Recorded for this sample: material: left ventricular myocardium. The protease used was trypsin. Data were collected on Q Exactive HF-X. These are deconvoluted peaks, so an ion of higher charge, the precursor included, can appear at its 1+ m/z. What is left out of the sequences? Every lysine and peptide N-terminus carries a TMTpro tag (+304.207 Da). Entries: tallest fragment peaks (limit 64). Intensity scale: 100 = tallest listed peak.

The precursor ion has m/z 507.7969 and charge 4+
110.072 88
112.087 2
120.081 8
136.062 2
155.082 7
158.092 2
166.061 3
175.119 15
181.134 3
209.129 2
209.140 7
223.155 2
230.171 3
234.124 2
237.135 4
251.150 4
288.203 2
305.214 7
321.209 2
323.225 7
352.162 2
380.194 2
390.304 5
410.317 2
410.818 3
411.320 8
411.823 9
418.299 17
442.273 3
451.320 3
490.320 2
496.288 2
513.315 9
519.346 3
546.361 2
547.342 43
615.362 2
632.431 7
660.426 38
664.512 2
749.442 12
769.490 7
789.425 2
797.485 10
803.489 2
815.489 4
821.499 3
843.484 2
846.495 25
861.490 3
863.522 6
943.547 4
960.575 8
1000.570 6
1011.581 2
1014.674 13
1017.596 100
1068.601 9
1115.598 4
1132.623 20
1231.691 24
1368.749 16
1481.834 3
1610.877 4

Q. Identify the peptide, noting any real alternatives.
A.
1. LELHVDGPPPRPQLR - 0.99

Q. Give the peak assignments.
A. 1017.596 = y9, 110.072 = immonium H, 547.342 = b2, 660.426 = b3, 846.495 = y7-NH3, 1231.691 = y11, 1132.623 = y10, 418.299 = b1, 1368.749 = y12, 175.119 = y1, 749.442 = y6-NH3, 797.485 = b4, 513.315 = y4, 1068.601 = b7, 960.575 = y8, 155.082 = int GP, 305.214 = whole tag, 209.140 = int HV-CO, 632.431 = a3, 769.490 = a4, 1000.570 = y9-NH3, 863.522 = y7, 390.304 = a1, 1115.598 = y10-NH3, 943.547 = y8-NH3, 251.150 = int LH, 1610.877 = y14, 237.135 = int HV, 519.346 = a2, 1481.834 = y13, 112.087 = immonium R-NH3, 1011.581 = b6, 223.155 = int LH-CO, 352.162 = int HVD, 496.288 = y4-NH3, 158.092 = y1-NH3, 380.194 = int ELH, 288.203 = y2

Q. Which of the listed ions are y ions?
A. y1, y2, y4, y7, y8, y9, y10, y11, y12, y13 and y14.